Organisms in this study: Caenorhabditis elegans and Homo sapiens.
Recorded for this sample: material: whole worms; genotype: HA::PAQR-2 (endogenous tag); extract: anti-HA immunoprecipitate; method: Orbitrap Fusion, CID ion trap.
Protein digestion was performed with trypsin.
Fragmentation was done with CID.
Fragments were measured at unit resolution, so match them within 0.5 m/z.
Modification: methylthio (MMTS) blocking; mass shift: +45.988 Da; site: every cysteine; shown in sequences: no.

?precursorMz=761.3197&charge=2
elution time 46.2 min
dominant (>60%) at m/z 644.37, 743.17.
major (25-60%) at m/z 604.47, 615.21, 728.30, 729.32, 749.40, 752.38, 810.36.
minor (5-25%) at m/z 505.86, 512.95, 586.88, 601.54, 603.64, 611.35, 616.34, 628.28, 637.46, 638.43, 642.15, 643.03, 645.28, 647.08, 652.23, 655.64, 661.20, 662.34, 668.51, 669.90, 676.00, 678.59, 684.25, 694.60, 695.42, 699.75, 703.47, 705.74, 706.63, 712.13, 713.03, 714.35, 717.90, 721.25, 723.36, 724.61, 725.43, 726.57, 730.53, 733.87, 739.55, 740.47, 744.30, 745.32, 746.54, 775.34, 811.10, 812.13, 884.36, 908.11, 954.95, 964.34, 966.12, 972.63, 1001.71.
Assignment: SPDCTNENPLETR [90%]
Formula: C59H96N18O25S2
Calculated monoisotopic mass: 1520.6235 Da
Precursor error: +0.9 ppm
Matched intensity: 11%
Backbone bonds with an ion: 2 of 12
Annotation:
mz,ion
615.21,y5
616.34,y5 13C
647.08,b6-NH3
729.32,y6
752.38,precursor-H2O^2+